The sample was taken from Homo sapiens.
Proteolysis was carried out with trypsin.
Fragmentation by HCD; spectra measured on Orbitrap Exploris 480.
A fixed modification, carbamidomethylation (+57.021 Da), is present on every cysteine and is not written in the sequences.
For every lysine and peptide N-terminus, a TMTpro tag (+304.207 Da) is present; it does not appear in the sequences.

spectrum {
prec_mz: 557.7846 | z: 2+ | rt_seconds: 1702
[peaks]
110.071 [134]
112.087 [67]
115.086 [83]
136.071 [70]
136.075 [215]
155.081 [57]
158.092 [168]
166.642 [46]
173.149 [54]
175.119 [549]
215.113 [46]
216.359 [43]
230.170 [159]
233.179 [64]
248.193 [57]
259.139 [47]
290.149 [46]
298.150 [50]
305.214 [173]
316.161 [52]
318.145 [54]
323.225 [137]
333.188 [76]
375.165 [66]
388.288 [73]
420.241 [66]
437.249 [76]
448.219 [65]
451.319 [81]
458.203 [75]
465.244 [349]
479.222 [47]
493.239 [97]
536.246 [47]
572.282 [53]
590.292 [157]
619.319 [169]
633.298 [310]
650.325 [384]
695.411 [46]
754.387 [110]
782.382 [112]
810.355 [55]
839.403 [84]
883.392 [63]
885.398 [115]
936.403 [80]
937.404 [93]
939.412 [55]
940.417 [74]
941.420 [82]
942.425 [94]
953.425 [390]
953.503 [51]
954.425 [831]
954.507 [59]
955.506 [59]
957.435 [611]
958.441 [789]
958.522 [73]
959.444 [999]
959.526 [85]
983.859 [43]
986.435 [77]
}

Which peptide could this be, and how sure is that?
CPGYGTR, 90%

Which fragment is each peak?
112.087 immonium R-17, 136.075 immonium Y, 158.092 y1-17, 175.119 y1, 259.139 y2-17, 305.214 cleaved tag, 316.161 y3-17, 318.145 int PGY, 333.188 y3, 375.165 int PGYG, 437.249 a1, 465.244 b1, 479.222 y4-17, 536.246 y5-17, 619.319 b3, 633.298 y6-17, 650.325 y6, 754.387 a4, 782.382 b4, 839.403 b5

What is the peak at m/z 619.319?
The ion observed at m/z 619.319 is b3. It represents the first 3 residues (CPG), charge 1+.

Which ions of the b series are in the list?
b1, b3, b4 and b5.